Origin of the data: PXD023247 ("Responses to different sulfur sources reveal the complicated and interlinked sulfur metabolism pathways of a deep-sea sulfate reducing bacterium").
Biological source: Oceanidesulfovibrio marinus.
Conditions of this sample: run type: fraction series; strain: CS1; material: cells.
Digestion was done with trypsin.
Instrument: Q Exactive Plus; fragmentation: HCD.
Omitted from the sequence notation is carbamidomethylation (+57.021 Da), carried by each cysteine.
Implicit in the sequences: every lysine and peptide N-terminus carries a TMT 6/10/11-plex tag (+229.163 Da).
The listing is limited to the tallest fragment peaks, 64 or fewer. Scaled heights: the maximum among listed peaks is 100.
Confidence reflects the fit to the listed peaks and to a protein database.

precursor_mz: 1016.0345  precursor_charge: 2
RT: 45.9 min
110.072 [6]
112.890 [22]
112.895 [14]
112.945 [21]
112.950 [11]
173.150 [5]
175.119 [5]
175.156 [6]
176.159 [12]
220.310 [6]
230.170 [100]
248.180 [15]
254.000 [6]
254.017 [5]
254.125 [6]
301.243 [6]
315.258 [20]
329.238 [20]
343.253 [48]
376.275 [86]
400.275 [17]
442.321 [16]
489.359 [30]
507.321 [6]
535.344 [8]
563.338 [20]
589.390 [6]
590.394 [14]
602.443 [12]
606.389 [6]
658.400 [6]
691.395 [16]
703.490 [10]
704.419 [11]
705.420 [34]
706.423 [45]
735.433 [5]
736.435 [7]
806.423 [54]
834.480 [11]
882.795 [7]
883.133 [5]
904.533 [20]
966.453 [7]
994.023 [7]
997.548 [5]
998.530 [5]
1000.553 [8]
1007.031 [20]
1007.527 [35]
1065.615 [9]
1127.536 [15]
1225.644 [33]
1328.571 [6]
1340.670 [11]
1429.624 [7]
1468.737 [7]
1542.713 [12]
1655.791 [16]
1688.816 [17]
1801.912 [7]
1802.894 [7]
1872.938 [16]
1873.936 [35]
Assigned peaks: 230.170 (tag ion), 315.258 (a1), 343.253 (b1), 376.275 (y1), 400.275 (b2), 489.359 (y2), 535.344 (a3), 563.338 (b3), 602.443 (y3), 691.395 (b4), 703.490 (y4), 806.423 (b5), 904.533 (y5-NH3), 966.453 (b6), 1007.031 (precursor-H2O++), 1007.527 (precursor-NH3++), 1065.615 (y7), 1225.644 (y8), 1328.571 (b9), 1340.670 (y9), 1429.624 (b10), 1468.737 (y10), 1542.713 (b11), 1655.791 (b12), 1688.816 (y12)
Best hit: LGYQDCGSW[Dioxidation]TLLK [90%]
Modified residues: dioxidation on W9; Chemical formula: C85[13C]8H145N19[15N]2O27S; Error: -0.2 ppm; Backbone bonds with an ion: 10 of 12; Precursor neutral mass: 2030.054 Da; Order not shown by the fragments: G7-W9